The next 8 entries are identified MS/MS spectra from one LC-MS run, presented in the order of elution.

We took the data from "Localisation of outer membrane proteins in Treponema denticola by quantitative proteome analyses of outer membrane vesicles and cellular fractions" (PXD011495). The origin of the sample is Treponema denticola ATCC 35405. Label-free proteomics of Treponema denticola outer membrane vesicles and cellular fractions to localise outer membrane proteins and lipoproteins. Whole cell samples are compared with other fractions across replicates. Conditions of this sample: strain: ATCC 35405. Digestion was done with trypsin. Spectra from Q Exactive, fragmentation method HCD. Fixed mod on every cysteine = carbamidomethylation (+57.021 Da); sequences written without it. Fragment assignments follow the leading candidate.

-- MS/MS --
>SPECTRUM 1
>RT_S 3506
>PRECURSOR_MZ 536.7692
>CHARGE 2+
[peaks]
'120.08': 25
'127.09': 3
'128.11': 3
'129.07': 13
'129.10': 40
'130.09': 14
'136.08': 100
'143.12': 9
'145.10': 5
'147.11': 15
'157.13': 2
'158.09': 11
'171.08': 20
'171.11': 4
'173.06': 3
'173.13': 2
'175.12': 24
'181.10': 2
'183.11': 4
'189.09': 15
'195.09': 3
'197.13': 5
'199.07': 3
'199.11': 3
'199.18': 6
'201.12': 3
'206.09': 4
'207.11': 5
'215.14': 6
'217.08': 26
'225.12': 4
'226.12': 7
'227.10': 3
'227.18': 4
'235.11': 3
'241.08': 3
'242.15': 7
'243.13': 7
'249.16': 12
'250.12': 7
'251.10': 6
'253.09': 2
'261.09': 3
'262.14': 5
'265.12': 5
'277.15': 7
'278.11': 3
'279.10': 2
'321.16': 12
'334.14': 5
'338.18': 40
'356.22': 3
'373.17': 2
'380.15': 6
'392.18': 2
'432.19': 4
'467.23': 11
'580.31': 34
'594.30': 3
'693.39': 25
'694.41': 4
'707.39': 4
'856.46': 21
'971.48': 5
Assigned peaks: y1+ +R at 175.12, y2+ +Y at 338.18, y3+ +E at 467.23, y4+ +L at 580.31, y5+ +L at 693.39, y6+ +Y at 856.46, y7+ +D at 971.48, b2+ +TD at 217.08, b3+ +Y at 380.15, y1-NH3+ at 158.09, y2-NH3+ at 321.16, b2-H2O+ at 199.07, a2+ at 189.09, internal-LL-CO at 199.18, internal-LE-CO at 215.14, internal-LE-H2O at 225.12, internal-LL at 227.18, internal-LE at 243.13, internal-YL-CO at 249.16, internal-DY-CO at 251.10, internal-YL at 277.15, internal-DY at 279.10, internal-DYL at 392.18, immonium Y at 136.08
Plausible peptides:
#1 TDYLLEYR, 99%
Modifications: none
Chemical formula: C49H73N11O16
Precursor mass error: +0.2 ppm
Source protein: Methyl-accepting chemotaxis domain protein (TDE_0169, Q73RC1)
Observed mass: 1071.524 Da

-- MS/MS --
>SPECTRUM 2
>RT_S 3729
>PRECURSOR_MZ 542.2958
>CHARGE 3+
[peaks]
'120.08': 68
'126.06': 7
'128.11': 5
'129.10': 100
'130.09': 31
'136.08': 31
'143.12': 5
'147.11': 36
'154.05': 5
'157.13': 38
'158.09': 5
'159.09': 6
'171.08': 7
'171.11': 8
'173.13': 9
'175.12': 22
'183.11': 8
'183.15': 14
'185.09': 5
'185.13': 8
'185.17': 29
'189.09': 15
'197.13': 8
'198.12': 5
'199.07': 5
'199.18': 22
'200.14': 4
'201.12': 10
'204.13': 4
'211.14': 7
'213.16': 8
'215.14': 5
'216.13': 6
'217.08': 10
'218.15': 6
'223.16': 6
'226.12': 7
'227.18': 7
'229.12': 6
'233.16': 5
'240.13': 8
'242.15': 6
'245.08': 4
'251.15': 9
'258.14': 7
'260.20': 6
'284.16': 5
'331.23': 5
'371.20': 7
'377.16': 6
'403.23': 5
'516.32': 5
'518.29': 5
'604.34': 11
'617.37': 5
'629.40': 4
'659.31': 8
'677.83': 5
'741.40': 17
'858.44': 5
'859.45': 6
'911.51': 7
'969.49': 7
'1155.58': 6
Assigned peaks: y1+ +R at 175.12, y5+ at 604.34, y6+ +H at 741.40, y6++ at 371.20, y8+ +GI at 911.51, y10+ +DE at 1155.58, b2+ +VL at 213.16, y1-NH3+ at 158.09, a2+ at 185.17
Plausible peptides:
#1 VLGSLDEGIHNLTTR, 90%
Modifications: none
Chemical formula: C69H117N21O24
Precursor mass error: +4.6 ppm
Source protein: Flagellar hook-associated protein 3 (TDE_2353, Q73K69)
Observed mass: 1623.866 Da

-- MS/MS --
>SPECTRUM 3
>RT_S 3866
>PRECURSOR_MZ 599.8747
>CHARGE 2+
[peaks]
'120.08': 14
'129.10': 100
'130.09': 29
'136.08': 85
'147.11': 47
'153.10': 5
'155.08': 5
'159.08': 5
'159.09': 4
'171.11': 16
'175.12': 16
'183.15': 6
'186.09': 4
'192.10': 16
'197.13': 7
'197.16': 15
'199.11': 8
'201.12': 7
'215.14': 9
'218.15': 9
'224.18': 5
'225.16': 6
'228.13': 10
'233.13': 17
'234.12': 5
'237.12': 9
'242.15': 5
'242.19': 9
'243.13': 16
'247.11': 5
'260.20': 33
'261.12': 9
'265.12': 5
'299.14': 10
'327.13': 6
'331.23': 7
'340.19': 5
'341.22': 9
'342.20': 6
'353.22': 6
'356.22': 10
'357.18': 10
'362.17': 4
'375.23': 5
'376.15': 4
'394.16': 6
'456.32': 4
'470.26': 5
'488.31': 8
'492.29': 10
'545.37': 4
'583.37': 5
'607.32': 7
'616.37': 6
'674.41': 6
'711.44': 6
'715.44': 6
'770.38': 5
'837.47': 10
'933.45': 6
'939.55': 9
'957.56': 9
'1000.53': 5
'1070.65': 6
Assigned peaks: y1+ +K at 147.11, y2+ +I at 260.20, y3+ +D at 375.23, y4+ +I at 488.31, y5+ +Q at 616.37, y6+ +V at 715.44, y8+ +EL at 957.56, y9+ +L at 1070.65, b2+ +KL at 242.19, b6+ at 711.44, b6++ at 356.22, b8+ +ID at 939.55, y1-H2O+ at 129.10, y1-NH3+ at 130.09, b2-H2O+ at 224.18, b2-NH3+ at 225.16, b3-H2O+ at 353.22, internal-LVQ at 341.22, internal-ELV at 342.20, internal-QID at 357.18, internal-ELVQ at 470.26
Plausible peptides:
#1 KLELVQIDIK, 99%
Modifications: none
Chemical formula: C55H99N13O16
Precursor mass error: +1.3 ppm
Source protein: UDP-glucose 4-epimerase (galE, Q73LV9)
Observed mass: 1197.735 Da

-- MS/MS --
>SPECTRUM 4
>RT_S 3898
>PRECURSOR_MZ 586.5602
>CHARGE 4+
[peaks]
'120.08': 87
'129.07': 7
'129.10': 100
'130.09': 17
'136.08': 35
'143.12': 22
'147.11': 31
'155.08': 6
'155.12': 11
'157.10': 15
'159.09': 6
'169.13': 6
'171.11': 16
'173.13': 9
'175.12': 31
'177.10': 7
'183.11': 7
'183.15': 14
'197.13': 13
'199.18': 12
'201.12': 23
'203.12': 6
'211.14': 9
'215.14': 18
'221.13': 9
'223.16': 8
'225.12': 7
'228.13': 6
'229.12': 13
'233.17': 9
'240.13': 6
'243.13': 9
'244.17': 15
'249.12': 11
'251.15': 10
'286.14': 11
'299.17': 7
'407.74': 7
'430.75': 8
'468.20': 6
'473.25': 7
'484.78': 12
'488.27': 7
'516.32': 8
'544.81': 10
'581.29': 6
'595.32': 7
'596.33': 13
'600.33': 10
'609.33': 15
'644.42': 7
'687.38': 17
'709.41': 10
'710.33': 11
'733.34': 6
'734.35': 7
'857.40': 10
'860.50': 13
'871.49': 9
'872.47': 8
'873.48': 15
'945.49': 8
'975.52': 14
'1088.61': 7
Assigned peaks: y1+ +R at 175.12, y4+ +NKV at 516.32, y5+ +K at 644.42, y7+ +SE at 860.50, y7++ at 430.75, y8+ +D at 975.52, y8++ at 488.27, y9+ +L at 1088.61, y9++ at 544.81, y10++ +E at 609.33, y12++ +GV at 687.38, b4+ at 468.20, b5+ +L at 581.29, b6+ +E at 710.33, b7+ +F at 857.40, y10-H2O++ at 600.33, internal-GVE at 286.14, immonium F at 120.08
Plausible peptides:
#1 ICHGLEFLGVELDSEKNKVR, 99%
Modifications: only the fixed ones
Chemical formula: C102H167N29O32S
Precursor mass error: +2.7 ppm
Source protein: Acetate kinase (ackA, Q73P66)
Observed mass: 2342.212 Da

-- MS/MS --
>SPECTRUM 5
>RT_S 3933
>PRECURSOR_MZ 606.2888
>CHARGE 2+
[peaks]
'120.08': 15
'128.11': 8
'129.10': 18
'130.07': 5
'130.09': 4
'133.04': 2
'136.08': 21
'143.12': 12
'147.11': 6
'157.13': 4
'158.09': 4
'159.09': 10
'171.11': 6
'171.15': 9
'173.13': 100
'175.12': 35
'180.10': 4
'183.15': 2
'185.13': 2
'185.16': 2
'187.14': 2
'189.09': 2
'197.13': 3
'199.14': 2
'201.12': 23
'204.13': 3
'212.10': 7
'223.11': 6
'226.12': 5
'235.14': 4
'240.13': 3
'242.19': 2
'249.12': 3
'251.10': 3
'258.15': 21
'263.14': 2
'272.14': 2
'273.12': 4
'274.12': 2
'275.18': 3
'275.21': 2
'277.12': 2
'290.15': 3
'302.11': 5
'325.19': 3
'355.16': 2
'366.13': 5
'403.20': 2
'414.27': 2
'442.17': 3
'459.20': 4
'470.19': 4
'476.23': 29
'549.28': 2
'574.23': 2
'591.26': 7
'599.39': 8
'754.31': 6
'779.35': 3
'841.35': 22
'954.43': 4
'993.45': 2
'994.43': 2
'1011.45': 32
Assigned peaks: y1+ +R at 175.12, y2+ +D at 290.15, y3+ +W at 476.23, y4+ +D at 591.26, y5+ +Y at 754.31, y6+ +S at 841.35, y7+ +L at 954.43, y8+ +G at 1011.45, b2+ +SI at 201.12, b3+ +G at 258.15, y1-NH3+ at 158.09, y2-NH3+ at 273.12, y3-NH3+ at 459.20, y4-NH3+ at 574.23, y8-NH3+ at 994.43, b3-H2O+ at 240.13, a2+ at 173.13, internal-IG-CO at 143.12, internal-IG at 171.11, internal-SY-CO at 223.11, internal-SY at 251.10, internal-DW-CO at 274.12, internal-DW at 302.11, internal-SYD at 366.13, immonium Y at 136.08, immonium W at 159.09
Plausible peptides:
#1 SIGLSYDWDR, 99%
Modifications: none
Chemical formula: C54H78N14O18
Precursor mass error: +1.0 ppm
Source protein: Leucine--tRNA ligase (leuS, Q73K81)
Observed mass: 1210.563 Da

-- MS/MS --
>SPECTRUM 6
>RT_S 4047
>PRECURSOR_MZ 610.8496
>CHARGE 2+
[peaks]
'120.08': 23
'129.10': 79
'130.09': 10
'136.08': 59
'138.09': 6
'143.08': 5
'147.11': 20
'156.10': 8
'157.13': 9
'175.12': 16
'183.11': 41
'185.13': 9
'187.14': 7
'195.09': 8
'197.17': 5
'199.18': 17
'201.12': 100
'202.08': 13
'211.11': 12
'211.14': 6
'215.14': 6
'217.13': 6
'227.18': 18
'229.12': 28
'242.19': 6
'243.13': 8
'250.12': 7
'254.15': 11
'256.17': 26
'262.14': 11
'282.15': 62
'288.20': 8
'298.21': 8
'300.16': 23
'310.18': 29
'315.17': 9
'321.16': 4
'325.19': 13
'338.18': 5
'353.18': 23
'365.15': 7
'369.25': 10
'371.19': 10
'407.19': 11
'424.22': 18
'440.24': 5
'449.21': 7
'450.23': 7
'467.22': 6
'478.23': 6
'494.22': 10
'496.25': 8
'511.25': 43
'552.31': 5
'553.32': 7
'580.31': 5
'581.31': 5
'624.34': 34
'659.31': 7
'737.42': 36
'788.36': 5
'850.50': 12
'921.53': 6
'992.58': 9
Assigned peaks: y1+ +K at 147.11, y2+ +Y at 310.18, y3+ +N at 424.22, y4+ +S at 511.25, y5+ +L at 624.34, y6+ +I at 737.42, y7+ +I at 850.50, y8+ +A at 921.53, y9+ +A at 992.58, b2+ +EV at 229.12, b3+ +A at 300.16, b4+ +A at 371.19, y1-H2O+ at 129.10, y1-NH3+ at 130.09, y3-NH3+ at 407.19, y4-NH3+ at 494.22, b2-H2O+ at 211.11, b3-H2O+ at 282.15, b4-H2O+ at 353.18, a2+ at 201.12, internal-AA at 143.08, internal-AI-CO at 157.13, internal-AI at 185.13, internal-II-CO at 199.18, internal-SN at 202.08, internal-II at 227.18, internal-AAI at 256.17, internal-AII at 298.21, internal-LSN at 315.17, internal-SNY at 365.15, internal-AAII at 369.25, immonium Y at 136.08
Plausible peptides:
#1 EVAAIILSNYK, 99%
Modifications: none
Chemical formula: C56H93N13O17
Precursor mass error: +2.8 ppm
Source protein: Peptidase, M48 family (TDE_0410, Q73QN3)
Observed mass: 1219.685 Da
Further peaks fit a co-eluting peptide: ELSHLPSLYEYSAYR [z=3] - y1+ at 175.12, b2+ at 243.13, y2+ at 338.18, b4+ at 467.22, y4+ at 496.25, b5+ at 580.31, y5+ at 659.31, y6+ at 788.36

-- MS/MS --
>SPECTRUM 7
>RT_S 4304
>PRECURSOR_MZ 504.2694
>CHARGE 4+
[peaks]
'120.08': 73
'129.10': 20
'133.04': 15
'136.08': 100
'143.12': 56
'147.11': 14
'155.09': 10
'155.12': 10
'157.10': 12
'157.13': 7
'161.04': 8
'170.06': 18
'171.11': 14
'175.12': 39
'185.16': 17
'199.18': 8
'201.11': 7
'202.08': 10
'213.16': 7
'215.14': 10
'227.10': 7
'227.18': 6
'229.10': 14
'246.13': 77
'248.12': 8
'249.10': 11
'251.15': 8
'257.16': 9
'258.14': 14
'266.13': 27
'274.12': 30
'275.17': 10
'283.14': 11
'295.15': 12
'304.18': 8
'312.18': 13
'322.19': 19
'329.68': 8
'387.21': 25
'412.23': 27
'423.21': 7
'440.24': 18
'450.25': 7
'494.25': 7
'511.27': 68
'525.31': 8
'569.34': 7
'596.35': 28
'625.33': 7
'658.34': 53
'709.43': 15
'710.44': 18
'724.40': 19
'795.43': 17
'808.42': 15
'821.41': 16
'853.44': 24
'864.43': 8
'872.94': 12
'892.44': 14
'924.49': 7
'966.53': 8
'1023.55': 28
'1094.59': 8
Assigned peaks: y1+ +R at 175.12, y2+ +H at 312.18, y3+ +Q at 440.24, y4+ +A at 511.27, y5+ +F at 658.34, y5++ at 329.68, y6+ +Y at 821.41, y7+ +A at 892.44, y13++ at 808.42, y14++ +E at 872.94, b2+ +VG at 157.10, y2-NH3+ at 295.15, y3-NH3+ at 423.21, y4-NH3+ at 494.25, y14-NH3++ at 864.43, a2+ at 129.10, internal-GI-CO at 143.12, internal-GI at 171.11, internal-PE at 227.10, internal-QH at 266.13, immonium F at 120.08, immonium Y at 136.08
Plausible peptides:
#1 VGIELRPEIDAYFAQHR, 99%
Modifications: none
Chemical formula: C91H140N26O26
Precursor mass error: +2.6 ppm
Source protein: type II site-specific deoxyribonuclease (tdeIIIR, Q73P88)
Observed mass: 2013.048 Da
Further peaks fit a co-eluting peptide: CLIVSNLLAIHQK [z=3] - y1+ at 147.11, b2+ at 274.12, y2+ at 275.17, b3+ at 387.21, y3+ at 412.23, y4+ at 525.31, y5+ at 596.35, y6+ at 709.43

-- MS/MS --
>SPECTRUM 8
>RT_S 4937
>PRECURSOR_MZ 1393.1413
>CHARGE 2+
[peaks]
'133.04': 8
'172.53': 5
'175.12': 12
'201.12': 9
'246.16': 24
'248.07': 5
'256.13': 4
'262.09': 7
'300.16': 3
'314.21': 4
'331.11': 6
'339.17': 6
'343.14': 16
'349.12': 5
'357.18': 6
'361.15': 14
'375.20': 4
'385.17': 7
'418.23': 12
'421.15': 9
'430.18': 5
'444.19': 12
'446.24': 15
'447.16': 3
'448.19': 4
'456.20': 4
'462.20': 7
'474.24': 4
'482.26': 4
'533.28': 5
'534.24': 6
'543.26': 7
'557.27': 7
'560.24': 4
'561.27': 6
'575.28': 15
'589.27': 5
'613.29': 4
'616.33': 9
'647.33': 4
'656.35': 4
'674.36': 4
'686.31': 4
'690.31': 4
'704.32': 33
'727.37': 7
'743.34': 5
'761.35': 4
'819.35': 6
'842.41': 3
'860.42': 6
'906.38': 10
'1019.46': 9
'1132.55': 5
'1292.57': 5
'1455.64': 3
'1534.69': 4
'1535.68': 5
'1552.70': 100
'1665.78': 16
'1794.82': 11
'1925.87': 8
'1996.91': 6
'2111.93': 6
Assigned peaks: y1+ +R at 175.12, y2+ +A at 246.16, y3+ +E at 375.20, y4+ +A at 446.24, y5+ +E at 575.28, y6+ +E at 704.32, y7+ +D at 819.35, y8+ +S at 906.38, y9+ +L at 1019.46, y10+ +I at 1132.55, y11+ +C at 1292.57, y12+ +Y at 1455.64, y13+ +P at 1552.70, y14+ +I at 1665.78, y15+ +E at 1794.82, y16+ +M at 1925.87, y17+ +A at 1996.91, y18+ +D at 2111.93, b2+ +VT at 201.12, b3+ +C at 361.15, b4+ +S at 448.19, b5+ +L at 561.27, b6+ +L at 674.36, b8+ +DA at 860.42, y6-H2O+ at 686.31, y13-H2O+ at 1534.69, y13-NH3+ at 1535.68, b3-H2O+ at 343.14, b4-H2O+ at 430.18, b5-H2O+ at 543.26, b6-H2O+ at 656.35, b8-H2O+ at 842.41, a5+ at 533.28, internal-CS at 248.07, internal-TC at 262.09, internal-LDA at 300.16, internal-SLL at 314.21, internal-TCS-H2O at 331.11, internal-TCS at 349.12, internal-PYC at 421.15, internal-DAME at 447.16, internal-TCSL at 462.20, internal-IPYC at 534.24, internal-PYCIL at 647.33, immonium C(cam) at 133.04
Plausible peptides:
#1 VTCSLLDAMEIPYCILSDEEAEAR, 99%
Modifications: only the fixed ones
Chemical formula: C117H189N29O43S3
Precursor mass error: +0.9 ppm
Source protein: Phosphonopyruvate decarboxylase, putative (TDE_1414, Q73MU3)
Observed mass: 2784.268 Da